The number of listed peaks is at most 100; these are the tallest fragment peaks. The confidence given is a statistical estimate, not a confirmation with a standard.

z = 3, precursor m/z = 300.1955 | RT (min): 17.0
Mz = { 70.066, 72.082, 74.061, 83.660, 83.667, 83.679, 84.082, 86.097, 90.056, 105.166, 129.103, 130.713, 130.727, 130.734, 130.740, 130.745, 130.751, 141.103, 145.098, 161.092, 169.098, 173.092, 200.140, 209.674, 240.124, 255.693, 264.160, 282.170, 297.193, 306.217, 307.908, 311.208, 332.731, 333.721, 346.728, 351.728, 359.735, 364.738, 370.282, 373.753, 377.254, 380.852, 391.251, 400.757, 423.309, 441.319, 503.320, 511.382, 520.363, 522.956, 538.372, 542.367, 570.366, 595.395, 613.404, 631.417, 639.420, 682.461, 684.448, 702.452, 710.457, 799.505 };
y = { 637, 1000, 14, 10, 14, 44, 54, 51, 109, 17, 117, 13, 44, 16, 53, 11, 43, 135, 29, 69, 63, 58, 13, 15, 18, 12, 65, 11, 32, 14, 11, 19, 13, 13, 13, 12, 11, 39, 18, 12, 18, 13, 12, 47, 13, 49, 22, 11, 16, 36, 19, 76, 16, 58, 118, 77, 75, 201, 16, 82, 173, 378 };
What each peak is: {"y1": 90.056, "y2": 161.092, "y5": 503.320, "y6": 631.417, "y7": 702.452, "y7²⁺": 351.728, "y8": 799.505, "y6-H2O": 613.404, "y7-H2O": 684.448, "y8-H2O²⁺": 391.251, "int PA-CO": 141.103, "int TA-CO": 145.098, "int PA": 169.098, "int TA": 173.092, "int AK": 200.140, "int PAK": 297.193, "int KKI": 370.282, "int AKKI": 441.319, "int PAKKI": 538.372, "int PAKKIT": 639.420, "imm(P)": 70.066, "imm(V)": 72.082, "imm(T)": 74.061, "imm(K-NH3)": 84.082, "imm(L/I)": 86.097}
Interpretation: VPAKKITAA [99%]
Precursor mass error: -0.1 ppm; Bonds covered: 6 of 8; Measured neutral mass: 897.565 Da; Order not fixed by the main ion series: K5-T7

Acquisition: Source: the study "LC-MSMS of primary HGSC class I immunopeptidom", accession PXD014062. This one is from Homo sapiens. Data were acquired on peptides that had not been treated with a protease. MS instrument: Q Exactive HF.